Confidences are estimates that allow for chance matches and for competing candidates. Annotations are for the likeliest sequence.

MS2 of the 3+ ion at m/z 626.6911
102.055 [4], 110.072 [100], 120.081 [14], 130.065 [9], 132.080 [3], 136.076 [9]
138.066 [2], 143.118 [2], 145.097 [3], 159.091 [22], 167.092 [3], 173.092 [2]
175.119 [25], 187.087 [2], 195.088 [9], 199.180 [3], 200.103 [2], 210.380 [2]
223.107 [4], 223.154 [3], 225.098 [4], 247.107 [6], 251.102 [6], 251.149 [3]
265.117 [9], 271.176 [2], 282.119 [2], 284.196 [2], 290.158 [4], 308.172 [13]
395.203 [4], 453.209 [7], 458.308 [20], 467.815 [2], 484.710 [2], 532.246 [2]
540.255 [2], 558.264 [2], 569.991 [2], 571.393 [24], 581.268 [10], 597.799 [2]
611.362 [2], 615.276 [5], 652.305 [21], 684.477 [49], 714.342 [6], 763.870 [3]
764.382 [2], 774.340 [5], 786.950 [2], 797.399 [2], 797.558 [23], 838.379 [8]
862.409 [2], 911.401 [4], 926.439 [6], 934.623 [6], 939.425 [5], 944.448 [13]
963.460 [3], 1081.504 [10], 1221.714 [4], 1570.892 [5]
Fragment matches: 175.119 -> y1 +R, 458.308 -> y4 +GLI, 571.393 -> y5 +L, 684.477 -> y6 +L, 797.558 -> y7 +I, 934.623 -> y8 +H, 467.815 -> y8++, 611.362 -> y11++ +GTE, 1570.892 -> y14 +SYV, 569.991 -> y15+++ +H, 308.172 -> b3 +LGH, 395.203 -> b4 +S, 558.264 -> b5 +Y, 944.448 -> b9, 1081.504 -> b10 +H, 597.799 -> b11++ +I, 271.176 -> y2-NH3, 290.158 -> b3-H2O, 540.255 -> b5-H2O, 797.399 -> b8-H2O, 926.439 -> b9-H2O, 532.246 -> b10-H2O++, 143.118 -> a2, 167.092 -> internal-GH-CO, 195.088 -> internal-GH, 223.107 -> internal-SY-CO, 223.154 -> internal-HI-CO, 225.098 -> internal-HS, 251.102 -> internal-SY, 251.149 -> internal-HI, 282.119 -> internal-GHS, 284.196 -> internal-LLG, 102.055 -> imm. E, 110.072 -> imm. H, 136.076 -> imm. Y
Candidates, best first:
#1 LGHSYVGTEHILLGLIR [high, 99%]
Chemical formula: C86H140N24O23; Precursor error: -0.5 ppm; Share of listed intensity explained: 69%; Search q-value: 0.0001; Protein: Negative regulator of genetic competence ClpC/MecB (clpC, P37571); Position in protein: 98-114; Species: Bacillus subtilis; Stretches of unproven order: L1-G2, G7-E9, G14-I16

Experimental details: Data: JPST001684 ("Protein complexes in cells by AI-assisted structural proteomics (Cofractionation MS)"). Sample: Bacillus subtilis subsp. subtilis str. 168. Sample conditions: strain: 168. The peptides come from proteins digested with trypsin. These spectra were measured on Q Exactive.